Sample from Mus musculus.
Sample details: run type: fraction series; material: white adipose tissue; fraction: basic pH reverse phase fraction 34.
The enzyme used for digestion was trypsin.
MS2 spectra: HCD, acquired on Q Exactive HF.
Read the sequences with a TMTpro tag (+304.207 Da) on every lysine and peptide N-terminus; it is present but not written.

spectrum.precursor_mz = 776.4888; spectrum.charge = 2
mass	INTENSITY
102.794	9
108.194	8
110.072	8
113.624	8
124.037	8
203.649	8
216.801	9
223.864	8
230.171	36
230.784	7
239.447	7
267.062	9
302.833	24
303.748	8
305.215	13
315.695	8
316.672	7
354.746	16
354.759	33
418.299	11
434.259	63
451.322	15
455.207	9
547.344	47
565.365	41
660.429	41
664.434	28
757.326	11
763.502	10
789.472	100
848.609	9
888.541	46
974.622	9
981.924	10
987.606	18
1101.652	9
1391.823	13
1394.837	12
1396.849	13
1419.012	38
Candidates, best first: {"ELLEVVNK": "firm"}
Modifications: only the fixed ones
Elemental formula: C58[13C]14H124N12[15N]4O20
Calculated monoisotopic mass: 1550.9529 Da
Mass error: +6.5 ppm
Backbone bonds with an ion: 7 of 7
From protein: S-adenosylmethionine synthase isoform type-1 (Mat1a, Q91X83)
Residues: 345-352
Species: Mus musculus
Measured neutral mass: 1550.963 Da
Interpreted peaks: 305.215 tag ion, 434.259 b1, 451.322 y1, 547.344 b2, 565.365 y2, 660.429 b3, 664.434 y3, 763.502 y4, 789.472 b4, 888.541 b5, 987.606 b6, 1101.652 b7